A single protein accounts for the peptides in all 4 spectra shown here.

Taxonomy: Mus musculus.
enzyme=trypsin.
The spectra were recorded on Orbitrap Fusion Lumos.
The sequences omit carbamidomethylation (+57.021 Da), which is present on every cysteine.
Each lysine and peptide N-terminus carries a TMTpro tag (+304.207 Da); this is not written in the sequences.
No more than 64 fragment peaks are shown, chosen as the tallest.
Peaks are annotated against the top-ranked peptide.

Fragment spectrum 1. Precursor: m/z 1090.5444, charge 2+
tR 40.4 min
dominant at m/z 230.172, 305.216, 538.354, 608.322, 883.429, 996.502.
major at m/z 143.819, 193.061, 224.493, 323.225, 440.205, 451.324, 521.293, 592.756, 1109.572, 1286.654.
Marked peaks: 451.324: y1 +K; 538.354: y2 +S; 521.293: b2 +SE; 608.322: b3 +S; 883.429: b6 +MGS; 996.502: b7 +L; 1109.572: b8 +L; 305.216: whole tag
Proposed sequence: SESMGSLLCEEDSK
Posterior probability: 0.99
Alternatives: nothing close

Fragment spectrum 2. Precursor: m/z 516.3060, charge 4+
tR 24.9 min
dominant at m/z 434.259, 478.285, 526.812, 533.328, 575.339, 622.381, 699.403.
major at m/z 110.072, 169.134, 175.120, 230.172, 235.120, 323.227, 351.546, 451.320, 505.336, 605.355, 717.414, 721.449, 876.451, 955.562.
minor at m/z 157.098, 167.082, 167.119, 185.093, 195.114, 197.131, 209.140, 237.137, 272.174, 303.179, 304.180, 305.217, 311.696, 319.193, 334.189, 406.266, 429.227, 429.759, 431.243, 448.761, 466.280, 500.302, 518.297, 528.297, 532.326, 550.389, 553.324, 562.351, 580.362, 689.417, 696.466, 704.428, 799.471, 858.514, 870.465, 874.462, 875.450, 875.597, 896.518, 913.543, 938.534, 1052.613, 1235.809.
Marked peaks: 175.120: y1 +R; 272.174: y2 +P; 622.381: y5 +PPR; 311.696: y5(2+); 721.449: y6 +V; 858.514: y7 +H; 429.759: y7(2+); 955.562: y8 +P; 478.285: y8(2+); 319.193: y8(3+); 1052.613: y9 +P; 526.812: y9(2+); 351.546: y9(3+); 575.339: y10(2+) +P; 434.259: b1 +E; 533.328: b2 +V; 717.414: b4 +PS; 913.543: b6 +PV; 605.355: y5-17; 303.179: y5-17(2+); 704.428: y6-17; 938.534: y8-17; 518.297: y9-17(2+); 699.403: b4-18; 406.266: a1; 505.336: a2; 689.417: a4; 157.098: internal PS-28; 167.082: internal PS-18; 167.119: internal PP-28; 169.134: internal VP-28; 185.093: internal PS; 195.114: internal PP; 197.131: internal VP; 209.140: internal HV-28; 235.120: internal PH; 237.137: internal HV; 334.189: internal PHV; 429.227: internal PPPH; 431.243: internal PPHV; 528.297: internal PPPHV; 110.072: imm H; 305.217: whole tag
Proposed sequence: EVPSPVPPPHVPPRPR
Posterior probability: 0.99
Alternatives: nothing close

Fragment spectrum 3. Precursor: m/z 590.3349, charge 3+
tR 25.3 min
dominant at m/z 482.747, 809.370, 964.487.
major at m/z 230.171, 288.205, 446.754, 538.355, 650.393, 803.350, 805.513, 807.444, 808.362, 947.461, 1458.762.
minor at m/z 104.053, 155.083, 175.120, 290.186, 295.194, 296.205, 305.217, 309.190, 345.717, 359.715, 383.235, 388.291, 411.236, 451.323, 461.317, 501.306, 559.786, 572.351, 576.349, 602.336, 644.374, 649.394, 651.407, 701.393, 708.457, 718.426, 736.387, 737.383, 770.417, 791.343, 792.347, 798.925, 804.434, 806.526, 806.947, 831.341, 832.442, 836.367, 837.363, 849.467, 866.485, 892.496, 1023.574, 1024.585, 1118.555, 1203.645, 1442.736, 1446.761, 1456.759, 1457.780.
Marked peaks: 451.323: y1 +K; 538.355: y2 +S; 708.457: y4 +GL; 805.513: y5 +P; 461.317: b1 +R; 295.194: b2(2+) +Q; 718.426: b3 +E; 359.715: b3(2+); 849.467: b4 +M; 964.487: b5 +D; 482.747: b5(2+); 1118.555: b7 +PG; 559.786: b7(2+); 572.351: b2-17; 701.393: b3-17; 832.442: b4-17; 947.461: b5-17; 155.083: internal PG; 104.053: imm M; 305.217: whole tag
Proposed sequence: RQEMDPGLSK
Posterior probability: 0.99
Alternatives: nothing close

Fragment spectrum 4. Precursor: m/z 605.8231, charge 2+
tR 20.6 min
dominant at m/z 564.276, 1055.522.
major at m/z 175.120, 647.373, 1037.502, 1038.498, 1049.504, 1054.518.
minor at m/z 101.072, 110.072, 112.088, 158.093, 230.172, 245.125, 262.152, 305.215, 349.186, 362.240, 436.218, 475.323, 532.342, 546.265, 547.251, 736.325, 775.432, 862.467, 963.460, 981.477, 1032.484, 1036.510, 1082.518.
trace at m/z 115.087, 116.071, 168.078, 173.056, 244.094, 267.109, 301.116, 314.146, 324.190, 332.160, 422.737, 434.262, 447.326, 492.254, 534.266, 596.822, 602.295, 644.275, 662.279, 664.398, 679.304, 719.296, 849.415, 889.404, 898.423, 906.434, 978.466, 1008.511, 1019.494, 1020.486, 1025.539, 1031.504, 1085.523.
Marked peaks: 175.120: y1 +R; 262.152: y2 +S; 349.186: y3 +S; 436.218: y4 +S; 564.276: y5 +Q; 679.304: y6 +D; 736.325: y7 +G; 849.415: y8 +L; 362.240: b1 +G; 475.323: b2 +L; 532.342: b3 +G; 647.373: b4 +D; 775.432: b5 +Q; 862.467: b6 +S; 158.093: y1-17; 245.125: y2-17; 332.160: y3-17; 546.265: y5-18; 547.251: y5-17; 662.279: y6-17; 719.296: y7-17; 1019.494: b8-17; 447.326: a2; 596.822: parent-18(2+); 173.056: internal GD; 244.094: internal DQ; 301.116: internal GDQ; 101.072: imm Q; 112.088: imm R-17; 305.215: whole tag
Proposed sequence: GLGDQSSSR
Posterior probability: 0.99
Alternatives: nothing close

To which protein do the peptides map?
Sorbin and SH3 domain-containing protein 2 (Sorbs2, Q3UTJ2).

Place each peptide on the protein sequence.
EVPSPVPPPHVPPRPR (248-263), GLGDQSSSR (348-356), SESMGSLLCEEDSK (482-495), RQEMDPGLSK (766-775).

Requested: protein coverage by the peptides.
The protein has 1180 residues and they cover 49 of them (4%).